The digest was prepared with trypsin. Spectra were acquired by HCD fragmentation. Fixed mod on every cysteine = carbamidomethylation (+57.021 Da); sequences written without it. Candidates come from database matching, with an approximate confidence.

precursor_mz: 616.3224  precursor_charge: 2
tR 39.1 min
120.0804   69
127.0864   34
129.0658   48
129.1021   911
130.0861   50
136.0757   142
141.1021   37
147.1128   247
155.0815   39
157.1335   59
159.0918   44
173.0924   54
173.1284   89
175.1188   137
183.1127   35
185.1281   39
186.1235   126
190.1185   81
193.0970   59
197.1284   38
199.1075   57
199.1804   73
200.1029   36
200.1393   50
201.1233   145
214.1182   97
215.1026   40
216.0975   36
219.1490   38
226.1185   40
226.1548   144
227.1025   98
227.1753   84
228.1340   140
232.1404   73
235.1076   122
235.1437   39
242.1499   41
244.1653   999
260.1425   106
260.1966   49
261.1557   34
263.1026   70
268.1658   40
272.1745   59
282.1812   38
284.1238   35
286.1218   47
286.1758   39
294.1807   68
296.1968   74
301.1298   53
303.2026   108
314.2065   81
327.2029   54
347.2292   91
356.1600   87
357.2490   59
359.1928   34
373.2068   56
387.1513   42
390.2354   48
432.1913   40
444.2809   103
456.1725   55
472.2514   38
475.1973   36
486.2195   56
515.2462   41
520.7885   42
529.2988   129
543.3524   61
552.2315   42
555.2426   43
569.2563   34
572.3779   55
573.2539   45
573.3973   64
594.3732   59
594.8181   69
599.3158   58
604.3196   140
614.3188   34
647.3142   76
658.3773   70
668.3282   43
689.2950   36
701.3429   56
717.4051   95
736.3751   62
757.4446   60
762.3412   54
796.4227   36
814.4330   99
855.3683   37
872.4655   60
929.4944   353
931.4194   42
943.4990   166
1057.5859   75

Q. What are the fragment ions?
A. 147.1128 is y1 +K | 244.1653 is y2 +P | 357.2490 is y3 +L | 444.2809 is y4 +S | 543.3524 is y5 +V | 658.3773 is y6 +D | 757.4446 is y7 +V | 872.4655 is y8 +D | 929.4944 is y9 +G | 1057.5859 is y10 +K | 529.2988 is y10^2 | 475.1973 is b4 | 689.2950 is b6 +VD | 129.1021 is y1-H2O | 130.0861 is y1-NH3 | 226.1548 is y2-H2O | 520.7885 is y10-NH3^2 | 286.1218 is b2-NH3 | 387.1513 is internal GDVD

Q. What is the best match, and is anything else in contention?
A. [Carbamyl]-MKGDVDVSLPK (prob. 99%)

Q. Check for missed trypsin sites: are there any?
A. 1 (after K2).

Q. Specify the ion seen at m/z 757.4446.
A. m/z 757.4446 corresponds to y7, i.e. the last 7 residues (VDVSLPK), charge 1+.